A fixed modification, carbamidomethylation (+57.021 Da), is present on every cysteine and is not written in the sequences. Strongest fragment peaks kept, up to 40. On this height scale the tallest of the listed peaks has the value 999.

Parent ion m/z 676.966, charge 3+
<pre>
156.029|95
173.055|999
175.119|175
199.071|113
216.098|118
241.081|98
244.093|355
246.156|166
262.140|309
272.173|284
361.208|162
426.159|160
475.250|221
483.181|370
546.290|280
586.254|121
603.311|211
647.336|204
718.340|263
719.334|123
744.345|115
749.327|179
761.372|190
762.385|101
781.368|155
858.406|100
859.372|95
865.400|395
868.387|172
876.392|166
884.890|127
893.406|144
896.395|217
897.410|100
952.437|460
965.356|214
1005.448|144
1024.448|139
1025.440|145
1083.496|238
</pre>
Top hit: DGAADRYFQEDNTANVDK 0.99
Modifications: none
Explained intensity: 49%
Bond coverage: 12 of 17
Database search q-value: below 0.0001
Taxon: Cupriavidus metallidurans
Precursor neutral mass: 2027.876 Da
Assigned peaks: 173.06 = b2; 216.10 = a3; 244.09 = b3; 262.14 = y2; 361.21 = y3; 475.25 = y4; 546.29 = y5; 586.25 = b6; 647.34 = y6; 744.35 = y7-NH3; 749.33 = b7; 761.37 = y7; 859.37 = y8-NH3; 884.89 = y15-NH3++; 893.41 = y15++; 896.40 = b8; 1005.45 = y9; 1024.45 = b9

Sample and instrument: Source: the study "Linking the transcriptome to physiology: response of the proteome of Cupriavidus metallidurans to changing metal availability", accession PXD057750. The biological source of the sample is Cupriavidus metallidurans CH34. The sample: medium: Tris-buffered mineral salt medium with sodium gluconate. Proteolysis was carried out with trypsin. Instrument: Orbitrap Exploris 480, HCD.